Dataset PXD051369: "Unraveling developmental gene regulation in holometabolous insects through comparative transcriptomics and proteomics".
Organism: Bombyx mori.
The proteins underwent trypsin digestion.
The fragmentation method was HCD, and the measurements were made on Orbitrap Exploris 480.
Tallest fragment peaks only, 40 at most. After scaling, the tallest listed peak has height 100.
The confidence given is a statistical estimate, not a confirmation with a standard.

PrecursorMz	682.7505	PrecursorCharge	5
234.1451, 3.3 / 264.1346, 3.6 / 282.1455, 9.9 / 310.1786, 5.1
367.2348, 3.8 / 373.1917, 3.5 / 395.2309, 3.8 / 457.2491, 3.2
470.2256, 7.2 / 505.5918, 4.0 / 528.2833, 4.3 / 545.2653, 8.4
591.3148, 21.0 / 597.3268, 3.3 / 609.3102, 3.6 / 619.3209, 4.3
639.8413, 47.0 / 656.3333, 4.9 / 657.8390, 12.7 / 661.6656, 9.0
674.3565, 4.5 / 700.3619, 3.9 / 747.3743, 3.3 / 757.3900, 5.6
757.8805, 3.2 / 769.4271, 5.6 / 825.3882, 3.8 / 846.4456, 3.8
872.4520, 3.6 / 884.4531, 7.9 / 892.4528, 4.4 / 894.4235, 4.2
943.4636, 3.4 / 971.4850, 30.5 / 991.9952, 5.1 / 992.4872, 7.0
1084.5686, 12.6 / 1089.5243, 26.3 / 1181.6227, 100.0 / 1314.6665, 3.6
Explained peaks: {"234.1451": "y2 +SK", "1089.5243": "y9", "545.2653": "y9++", "609.3102": "y10++ +K", "1314.6665": "y11 +P", "657.8390": "y11++", "892.4528": "y16++", "825.3882": "y22+++", "597.3268": "b6"}
Top candidate: IPEGSIILLHAC(cam)AHNPTGVDPKPSDWEQLSK
How sure: 0.90
Modified residues: carbamidomethylation on C12
Bond coverage: 7 of 30
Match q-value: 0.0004
Taxon: Bombyx mori
Neutral mass: 3408.716 Da
Probable second peptide in the scan: SPPISDLQAFYK [z=2] - b3 282.1455, y2 310.1786, b4 395.2309, y4 528.2833, y6 769.4271, y7 884.4531, y8 971.4850, y9 1084.5686, y10 1181.6227